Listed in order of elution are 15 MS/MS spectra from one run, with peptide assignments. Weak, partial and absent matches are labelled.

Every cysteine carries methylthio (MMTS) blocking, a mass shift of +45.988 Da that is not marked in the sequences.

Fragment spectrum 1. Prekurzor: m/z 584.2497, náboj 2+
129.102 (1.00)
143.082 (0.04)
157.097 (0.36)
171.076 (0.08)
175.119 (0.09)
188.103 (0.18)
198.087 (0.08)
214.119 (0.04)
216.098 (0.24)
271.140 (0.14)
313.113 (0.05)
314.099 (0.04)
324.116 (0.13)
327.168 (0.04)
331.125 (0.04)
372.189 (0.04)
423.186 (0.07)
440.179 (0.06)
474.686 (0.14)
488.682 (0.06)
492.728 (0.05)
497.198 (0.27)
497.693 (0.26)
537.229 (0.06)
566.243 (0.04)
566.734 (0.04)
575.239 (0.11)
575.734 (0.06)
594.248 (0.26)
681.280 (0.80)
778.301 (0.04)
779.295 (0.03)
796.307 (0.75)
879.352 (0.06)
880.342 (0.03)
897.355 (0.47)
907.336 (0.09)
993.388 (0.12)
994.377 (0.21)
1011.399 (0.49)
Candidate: GVNTDSGNVCR
Confidence: very high, 99%
Mass error: +3.4 ppm
Intensity explained: 89%
Measured neutral mass: 1166.485 Da
Peak identities:
  175.119 y1
  324.116 y2
  423.186 y3
  537.229 y4
  594.248 y5
  681.280 y6
  796.307 y7
  897.355 y8
  1011.399 y9
  157.097 b2
  271.140 b3
  372.189 b4
  778.301 y7-H2O
  879.352 y8-H2O
  440.179 y8-H2O²⁺
  994.377 y9-NH3
  497.198 y9-H2O²⁺
  497.693 y9-NH3²⁺
  129.102 a2
  575.239 parent-H2O²⁺
  575.734 parent-NH3²⁺
  188.103 internal NT-CO
  198.087 internal NT-H2O
  214.119 internal VN
  216.098 internal NT
  313.113 internal NTD-H2O
  331.125 internal NTD

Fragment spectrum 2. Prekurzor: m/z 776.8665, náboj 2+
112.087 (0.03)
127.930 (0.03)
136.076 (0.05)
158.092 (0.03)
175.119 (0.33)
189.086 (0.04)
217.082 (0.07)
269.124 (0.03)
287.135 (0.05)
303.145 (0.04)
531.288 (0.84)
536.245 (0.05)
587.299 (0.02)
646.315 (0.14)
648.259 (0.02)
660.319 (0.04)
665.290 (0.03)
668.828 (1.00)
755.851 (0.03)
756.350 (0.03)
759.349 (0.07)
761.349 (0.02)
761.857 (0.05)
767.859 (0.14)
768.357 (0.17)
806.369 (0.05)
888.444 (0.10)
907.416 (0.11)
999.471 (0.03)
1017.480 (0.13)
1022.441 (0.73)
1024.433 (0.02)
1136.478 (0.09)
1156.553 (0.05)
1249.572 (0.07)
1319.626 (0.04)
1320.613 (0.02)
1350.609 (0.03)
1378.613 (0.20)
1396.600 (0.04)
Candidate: SEYRELEDGGLER
Confidence: very high, 99%
Mass error: +1.2 ppm
Intensity explained: 92%
Measured neutral mass: 1551.718 Da
Peak identities:
  175.119 y1
  531.288 y5
  646.315 y6
  888.444 y8
  1017.480 y9
  587.299 y10²⁺
  668.828 y11²⁺
  217.082 b2
  536.245 b4
  665.290 b5
  907.416 b7
  1022.441 b8
  1136.478 b10
  1249.572 b11
  1378.613 b12
  158.092 y1-NH3
  287.135 y2-NH3
  999.471 y9-H2O
  1156.553 y10-NH3
  1319.626 y11-NH3
  660.319 y11-NH3²⁺
  648.259 b5-NH3
  761.349 b6-NH3
  189.086 a2
  1350.609 a12
  767.859 parent-H2O²⁺
  768.357 parent-NH3²⁺
  112.087 immonium R-NH3
  136.076 immonium Y

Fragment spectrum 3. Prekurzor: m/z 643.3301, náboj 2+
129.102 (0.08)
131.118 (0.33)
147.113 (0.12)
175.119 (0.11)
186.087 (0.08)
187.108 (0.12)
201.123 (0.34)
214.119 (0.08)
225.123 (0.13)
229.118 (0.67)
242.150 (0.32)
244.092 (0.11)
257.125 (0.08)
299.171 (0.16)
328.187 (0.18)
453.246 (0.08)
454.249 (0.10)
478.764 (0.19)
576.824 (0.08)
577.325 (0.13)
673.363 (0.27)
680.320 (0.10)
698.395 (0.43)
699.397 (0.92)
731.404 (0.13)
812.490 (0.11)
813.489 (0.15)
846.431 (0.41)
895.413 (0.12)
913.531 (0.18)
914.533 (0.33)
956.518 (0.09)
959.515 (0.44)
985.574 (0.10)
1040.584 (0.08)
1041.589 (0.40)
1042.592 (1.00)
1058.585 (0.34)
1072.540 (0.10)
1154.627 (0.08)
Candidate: VNADNVGAEALGR
Confidence: high, 90%
Mass error: +2.7 ppm
Intensity explained: 6%
Measured neutral mass: 1284.646 Da
Peak identities:
  175.119 y1
  673.363 y7
  1072.540 y11
  214.119 b2
Apparently also in the isolation window: VEVLDNTQQLK, charge 2, m/z 643.85; its peaks: y1 147.113, b2 229.118, b3 328.187, y6 731.404, y7 846.431, y8 959.515, y9 1058.585

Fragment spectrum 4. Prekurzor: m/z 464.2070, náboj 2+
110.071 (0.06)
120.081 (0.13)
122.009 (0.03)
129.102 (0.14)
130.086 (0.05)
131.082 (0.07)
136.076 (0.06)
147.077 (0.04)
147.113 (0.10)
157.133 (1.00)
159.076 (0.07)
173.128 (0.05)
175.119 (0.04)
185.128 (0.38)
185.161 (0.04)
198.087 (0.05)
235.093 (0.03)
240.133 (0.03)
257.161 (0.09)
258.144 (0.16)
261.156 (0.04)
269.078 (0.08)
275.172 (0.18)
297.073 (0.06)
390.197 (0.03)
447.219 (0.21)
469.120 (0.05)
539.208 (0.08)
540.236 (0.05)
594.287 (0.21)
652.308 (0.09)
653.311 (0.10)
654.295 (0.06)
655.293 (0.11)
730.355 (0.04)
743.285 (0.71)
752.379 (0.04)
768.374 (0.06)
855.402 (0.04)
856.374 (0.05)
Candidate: ALCFGDQK
Confidence: very high, 99%
Mass error: +0.5 ppm
Intensity explained: 74%
Measured neutral mass: 926.399 Da
Peak identities:
  147.113 y1
  275.172 y2
  390.197 y3
  447.219 y4
  594.287 y5
  743.285 y6
  856.374 y7
  185.128 b2
  129.102 y1-H2O
  130.086 y1-NH3
  257.161 y2-H2O
  258.144 y2-NH3
  157.133 a2
  269.078 internal CF-CO
  297.073 internal CF
  469.120 internal CFGD
  120.081 immonium F

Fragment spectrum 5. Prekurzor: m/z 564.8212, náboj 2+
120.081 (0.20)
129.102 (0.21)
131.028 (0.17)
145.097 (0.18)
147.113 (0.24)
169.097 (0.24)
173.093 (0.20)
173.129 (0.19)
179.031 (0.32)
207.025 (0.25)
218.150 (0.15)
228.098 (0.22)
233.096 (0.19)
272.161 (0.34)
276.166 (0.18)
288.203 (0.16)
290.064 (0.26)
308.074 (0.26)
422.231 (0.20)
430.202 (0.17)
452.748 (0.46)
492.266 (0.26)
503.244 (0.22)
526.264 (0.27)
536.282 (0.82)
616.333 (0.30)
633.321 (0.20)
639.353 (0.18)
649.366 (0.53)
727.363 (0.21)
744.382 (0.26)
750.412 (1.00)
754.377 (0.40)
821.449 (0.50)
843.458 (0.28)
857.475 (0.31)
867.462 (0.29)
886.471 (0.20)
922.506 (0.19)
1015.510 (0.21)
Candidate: TGLLQLSGPDK
Confidence: very high, 99%
Mass error: +8.2 ppm
Intensity explained: 18%
Measured neutral mass: 1127.628 Da
Peak identities:
  147.113 y1
  503.244 y5
  616.333 y6
  744.382 y7
  857.475 y8
  272.161 b3
  129.102 y1-H2O
  727.363 y7-NH3
Apparently also in the isolation window: GCTATLGNFAK, charge 2, m/z 564.76; its peaks: b2 207.025, y2 218.150, b3 308.074, y5 536.282, y6 649.366, y7 750.412, y8 821.449

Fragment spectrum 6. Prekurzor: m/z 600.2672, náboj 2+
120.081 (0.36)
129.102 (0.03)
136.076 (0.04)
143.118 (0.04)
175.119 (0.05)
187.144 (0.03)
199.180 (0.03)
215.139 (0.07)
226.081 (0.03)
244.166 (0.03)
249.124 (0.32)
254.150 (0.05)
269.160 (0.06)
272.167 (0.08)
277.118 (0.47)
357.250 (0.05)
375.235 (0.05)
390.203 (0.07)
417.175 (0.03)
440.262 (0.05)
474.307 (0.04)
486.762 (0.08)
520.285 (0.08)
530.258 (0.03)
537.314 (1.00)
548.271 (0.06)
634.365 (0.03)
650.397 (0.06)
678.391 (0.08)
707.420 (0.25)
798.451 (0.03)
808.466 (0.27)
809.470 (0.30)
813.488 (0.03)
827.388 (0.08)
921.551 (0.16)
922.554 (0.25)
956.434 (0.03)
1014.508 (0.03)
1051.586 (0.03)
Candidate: ENECGFVSLR
Confidence: high, 90%
Mass error: +7.3 ppm
Intensity explained: 15%
Measured neutral mass: 1198.520 Da
Peak identities:
  175.119 y1
  375.235 y3
  474.307 y4
  678.391 y6
  827.388 y7
  956.434 y8
  226.081 b2-H2O
  120.081 immonium F

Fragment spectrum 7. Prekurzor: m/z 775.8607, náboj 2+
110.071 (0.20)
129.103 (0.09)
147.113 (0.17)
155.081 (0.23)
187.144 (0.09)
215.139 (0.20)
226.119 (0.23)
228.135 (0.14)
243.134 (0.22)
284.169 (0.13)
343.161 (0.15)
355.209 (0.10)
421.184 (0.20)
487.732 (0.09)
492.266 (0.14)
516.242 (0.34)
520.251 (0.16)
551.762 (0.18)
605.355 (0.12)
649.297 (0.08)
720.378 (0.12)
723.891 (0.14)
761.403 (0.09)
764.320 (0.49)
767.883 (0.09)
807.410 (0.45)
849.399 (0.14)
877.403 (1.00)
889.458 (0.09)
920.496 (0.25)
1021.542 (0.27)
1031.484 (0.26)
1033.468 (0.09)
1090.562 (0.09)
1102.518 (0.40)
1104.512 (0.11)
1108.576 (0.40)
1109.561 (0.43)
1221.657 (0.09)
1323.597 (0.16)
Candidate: VQDVCAQGEDILSK
Confidence: high, 90%
Mass error: -3.1 ppm
Intensity explained: 10%
Measured neutral mass: 1549.707 Da
Peak identities:
  147.113 y1
  761.403 y7
  889.458 y8
  1323.597 y12
  228.135 b2
  343.161 b3
  129.103 y1-H2O

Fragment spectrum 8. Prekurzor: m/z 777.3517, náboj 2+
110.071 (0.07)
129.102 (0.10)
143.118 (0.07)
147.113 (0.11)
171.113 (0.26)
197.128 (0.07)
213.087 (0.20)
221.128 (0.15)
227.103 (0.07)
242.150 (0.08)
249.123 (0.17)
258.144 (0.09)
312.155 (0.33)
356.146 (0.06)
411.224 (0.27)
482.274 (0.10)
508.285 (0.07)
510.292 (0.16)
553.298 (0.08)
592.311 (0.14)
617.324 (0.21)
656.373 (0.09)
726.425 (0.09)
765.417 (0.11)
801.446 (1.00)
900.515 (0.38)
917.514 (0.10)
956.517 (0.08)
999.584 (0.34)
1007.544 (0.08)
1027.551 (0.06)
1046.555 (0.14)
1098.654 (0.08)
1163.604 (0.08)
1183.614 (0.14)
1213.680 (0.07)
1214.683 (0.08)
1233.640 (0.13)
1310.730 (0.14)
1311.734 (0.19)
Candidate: LTEEETVCLDLDK
Confidence: low, 60%
Also possible: DNCFATEGPNLVAR with an M+1 precursor - very low, 15%
Measured neutral mass: 1552.689 Da
Peak identities under the best match:
  147.113 y1
  129.102 y1-H2O
  197.128 b2-H2O
Apparently also in the isolation window: VAAPDVVVPTLDTVR, charge 2, m/z 776.45; its peaks: b2 171.113, b3 242.150, b6 553.298, y7 801.446, y8 900.515, y9 999.584, y10 1098.654, y11 1213.680, y12 1310.730

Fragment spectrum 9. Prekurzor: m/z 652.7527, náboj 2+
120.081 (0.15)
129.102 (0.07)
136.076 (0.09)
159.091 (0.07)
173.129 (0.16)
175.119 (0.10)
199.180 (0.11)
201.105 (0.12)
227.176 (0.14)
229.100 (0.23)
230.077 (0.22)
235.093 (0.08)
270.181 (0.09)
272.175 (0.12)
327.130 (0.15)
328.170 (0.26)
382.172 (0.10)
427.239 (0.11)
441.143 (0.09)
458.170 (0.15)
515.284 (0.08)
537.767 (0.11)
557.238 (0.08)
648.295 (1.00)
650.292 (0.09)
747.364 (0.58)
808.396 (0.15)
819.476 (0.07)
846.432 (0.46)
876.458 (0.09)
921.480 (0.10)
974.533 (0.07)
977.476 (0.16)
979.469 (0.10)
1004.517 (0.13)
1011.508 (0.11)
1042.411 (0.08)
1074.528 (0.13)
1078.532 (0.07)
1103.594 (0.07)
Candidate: ICGWNYECPK
Confidence: low, 60%
Measured neutral mass: 1303.491 Da
Peak identities:
  1042.411 y8
  129.102 y1-H2O
  235.093 a2
  136.076 immonium Y
  159.091 immonium W
Apparently also in the isolation window: DNPMVVPLCNR, charge 2, m/z 652.30; its peaks: y1 175.119, b2 230.077, b3 327.130, b4 458.170, b5 557.238, y5 648.295, y6 747.364, y7 846.432, y8 977.476, y9 1074.528

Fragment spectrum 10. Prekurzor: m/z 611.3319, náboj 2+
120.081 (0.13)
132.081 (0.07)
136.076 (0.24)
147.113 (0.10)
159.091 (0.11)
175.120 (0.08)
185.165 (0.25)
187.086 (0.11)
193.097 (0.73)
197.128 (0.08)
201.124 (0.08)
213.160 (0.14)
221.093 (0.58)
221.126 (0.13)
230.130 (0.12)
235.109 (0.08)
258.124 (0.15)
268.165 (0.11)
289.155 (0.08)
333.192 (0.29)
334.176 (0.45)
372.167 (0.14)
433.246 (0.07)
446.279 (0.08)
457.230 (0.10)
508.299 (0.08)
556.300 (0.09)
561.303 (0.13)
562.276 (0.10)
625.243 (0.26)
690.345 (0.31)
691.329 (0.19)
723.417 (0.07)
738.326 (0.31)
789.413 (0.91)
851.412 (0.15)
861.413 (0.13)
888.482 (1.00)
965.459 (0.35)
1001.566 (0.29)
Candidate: GYIVVEDLWK
Confidence: very high, 99%
Mass error: +4.2 ppm
Intensity explained: 65%
Measured neutral mass: 1220.649 Da
Peak identities:
  147.113 y1
  333.192 y2
  446.279 y3
  561.303 y4
  690.345 y5
  789.413 y6
  888.482 y7
  1001.566 y8
  221.093 b2
  334.176 b3
  433.246 b4
  193.097 a2
  185.165 internal IV-CO
  213.160 internal IV
  457.230 internal VEDL
  136.076 immonium Y
  159.091 immonium W
Apparently also in the isolation window: AWNLICDVSR, charge 2, m/z 611.79; its peaks: y1 175.120, b2 258.124, b3 372.167, y5 625.243, y6 738.326, y7 851.412, y8 965.459

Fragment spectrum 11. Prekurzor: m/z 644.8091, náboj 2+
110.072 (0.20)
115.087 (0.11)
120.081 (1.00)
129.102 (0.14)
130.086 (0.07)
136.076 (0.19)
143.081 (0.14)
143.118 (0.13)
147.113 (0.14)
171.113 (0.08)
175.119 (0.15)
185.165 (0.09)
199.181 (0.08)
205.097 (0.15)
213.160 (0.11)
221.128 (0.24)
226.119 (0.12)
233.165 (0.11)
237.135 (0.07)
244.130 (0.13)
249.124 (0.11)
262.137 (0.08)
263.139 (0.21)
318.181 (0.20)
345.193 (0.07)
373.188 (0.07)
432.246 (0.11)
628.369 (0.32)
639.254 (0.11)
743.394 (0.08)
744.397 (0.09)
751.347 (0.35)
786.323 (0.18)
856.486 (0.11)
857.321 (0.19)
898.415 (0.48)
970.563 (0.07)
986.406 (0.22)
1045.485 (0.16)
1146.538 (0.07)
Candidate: AATFFGCIGIDK
Confidence: very high, 99%
Mass error: +3.5 ppm
Intensity explained: 58%
Measured neutral mass: 1287.604 Da
Peak identities:
  147.113 y1
  262.137 y2
  432.246 y4
  751.347 y7
  898.415 y8
  1045.485 y9
  1146.538 y10
  143.081 b2
  244.130 b3
  129.102 y1-H2O
  130.086 y1-NH3
  226.119 b3-H2O
  373.188 b4-H2O
  115.087 a2
  143.118 internal IG-CO
  171.113 internal IG
  205.097 internal FG
  221.128 internal TF-CO
  249.124 internal TF
  120.081 immonium F

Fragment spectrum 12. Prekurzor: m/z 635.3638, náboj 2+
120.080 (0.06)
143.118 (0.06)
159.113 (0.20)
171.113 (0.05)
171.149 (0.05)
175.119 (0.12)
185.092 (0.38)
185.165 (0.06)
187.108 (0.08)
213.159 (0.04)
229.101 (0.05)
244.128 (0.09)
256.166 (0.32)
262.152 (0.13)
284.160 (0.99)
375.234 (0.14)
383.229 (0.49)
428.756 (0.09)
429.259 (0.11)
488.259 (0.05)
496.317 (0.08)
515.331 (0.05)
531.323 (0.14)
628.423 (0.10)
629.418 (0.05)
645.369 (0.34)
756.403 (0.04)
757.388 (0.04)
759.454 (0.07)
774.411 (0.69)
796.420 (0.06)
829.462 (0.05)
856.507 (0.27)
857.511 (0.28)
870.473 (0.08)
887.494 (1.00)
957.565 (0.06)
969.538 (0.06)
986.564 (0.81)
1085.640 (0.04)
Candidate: (+42.01)-AAVVLENGVLSR
Confidence: very high, 99%
Mass error: +3.3 ppm
Intensity explained: 78%
Measured neutral mass: 1268.713 Da
Peak identities:
  175.119 y1
  262.152 y2
  375.234 y3
  531.323 y5
  645.369 y6
  774.411 y7
  887.494 y8
  986.564 y9
  1085.640 y10
  185.092 b2
  284.160 b3
  383.229 b4
  496.317 b5
  796.420 b8
  756.403 y7-H2O
  757.388 y7-NH3
  870.473 y8-NH3
  969.538 y9-NH3
  256.166 a3
  143.118 internal AV-CO
  171.113 internal AV
  185.165 internal VL-CO
  213.159 internal VL

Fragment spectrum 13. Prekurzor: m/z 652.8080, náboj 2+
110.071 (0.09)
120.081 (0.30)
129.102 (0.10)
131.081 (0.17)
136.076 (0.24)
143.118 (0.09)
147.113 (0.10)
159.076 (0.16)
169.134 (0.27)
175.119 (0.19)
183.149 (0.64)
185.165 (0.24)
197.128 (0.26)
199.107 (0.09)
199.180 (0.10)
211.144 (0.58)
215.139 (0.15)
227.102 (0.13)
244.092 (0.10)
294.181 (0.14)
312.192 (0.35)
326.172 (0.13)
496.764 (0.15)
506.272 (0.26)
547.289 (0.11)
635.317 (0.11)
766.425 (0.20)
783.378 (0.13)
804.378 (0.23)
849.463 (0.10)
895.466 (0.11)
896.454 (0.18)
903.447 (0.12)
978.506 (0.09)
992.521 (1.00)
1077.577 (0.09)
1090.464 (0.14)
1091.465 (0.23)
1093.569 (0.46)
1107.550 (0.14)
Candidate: SADQVCTFLFK
Confidence: high, 90%
Mass error: +5.6 ppm
Intensity explained: 16%
Measured neutral mass: 1303.601 Da
Peak identities:
  147.113 y1
  294.181 y2
  804.378 y6
  903.447 y7
  159.076 b2
  129.102 y1-H2O
  131.081 a2
  120.081 immonium F

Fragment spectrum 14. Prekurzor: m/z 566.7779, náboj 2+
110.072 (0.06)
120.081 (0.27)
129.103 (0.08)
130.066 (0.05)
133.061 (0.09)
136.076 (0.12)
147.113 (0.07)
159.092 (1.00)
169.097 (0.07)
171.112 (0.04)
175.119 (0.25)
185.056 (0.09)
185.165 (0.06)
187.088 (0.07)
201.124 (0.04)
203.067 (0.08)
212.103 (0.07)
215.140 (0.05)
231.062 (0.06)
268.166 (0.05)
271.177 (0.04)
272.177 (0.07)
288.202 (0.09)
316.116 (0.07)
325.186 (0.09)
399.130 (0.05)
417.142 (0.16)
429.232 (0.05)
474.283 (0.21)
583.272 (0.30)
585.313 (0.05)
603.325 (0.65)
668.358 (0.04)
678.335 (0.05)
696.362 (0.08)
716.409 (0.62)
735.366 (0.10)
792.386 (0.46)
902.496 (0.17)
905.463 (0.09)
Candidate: DDWLEWLR
Confidence: very high, 99%
Mass error: +5.6 ppm
Intensity explained: 56%
Measured neutral mass: 1131.541 Da
Peak identities:
  175.119 y1
  288.202 y2
  474.283 y3
  603.325 y4
  716.409 y5
  902.496 y6
  231.062 b2
  417.142 b3
  271.177 y2-NH3
  585.313 y4-H2O
  399.130 b3-H2O
  203.067 a2
  159.092 immonium W

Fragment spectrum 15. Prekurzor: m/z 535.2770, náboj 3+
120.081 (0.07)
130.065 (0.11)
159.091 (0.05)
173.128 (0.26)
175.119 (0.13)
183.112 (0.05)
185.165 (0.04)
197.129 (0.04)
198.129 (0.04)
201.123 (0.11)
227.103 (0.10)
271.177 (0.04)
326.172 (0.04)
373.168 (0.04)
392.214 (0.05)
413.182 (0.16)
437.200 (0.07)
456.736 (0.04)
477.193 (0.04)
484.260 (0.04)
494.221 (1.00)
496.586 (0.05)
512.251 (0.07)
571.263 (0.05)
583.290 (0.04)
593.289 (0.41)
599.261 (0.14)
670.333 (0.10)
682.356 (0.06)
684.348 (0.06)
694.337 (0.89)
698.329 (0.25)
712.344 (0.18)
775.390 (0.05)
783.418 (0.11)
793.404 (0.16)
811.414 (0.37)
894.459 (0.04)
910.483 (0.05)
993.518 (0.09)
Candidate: VPEWWLVTVGCIR
Confidence: very high, 99%
Mass error: +2.5 ppm
Intensity explained: 88%
Measured neutral mass: 1602.809 Da
Peak identities:
  175.119 y1
  437.200 y3
  494.221 y4
  593.289 y5
  694.337 y6
  793.404 y7
  197.129 b2
  326.172 b3
  512.251 b4
  698.329 b5
  811.414 b6
  910.483 b7
  271.177 y2-NH3
  477.193 y4-NH3
  775.390 y7-H2O
  993.518 b8-H2O
  670.333 a5
  783.418 a6
  173.128 internal VT-CO
  183.112 internal VT-H2O
  201.123 internal VT
  227.103 internal PE
  373.168 internal WW
  413.182 internal PEW
  599.261 internal PEWW
  712.344 internal PEWWL
  159.091 immonium W

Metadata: Biological source: Rattus norvegicus. Sample details: strain: BXH6 recombinant inbred; material: liver; genotype: wild type. Proteins were digested with trypsin. Tandem mass spectra were obtained on Orbitrap Exploris 480 by means of HCD fragmentation.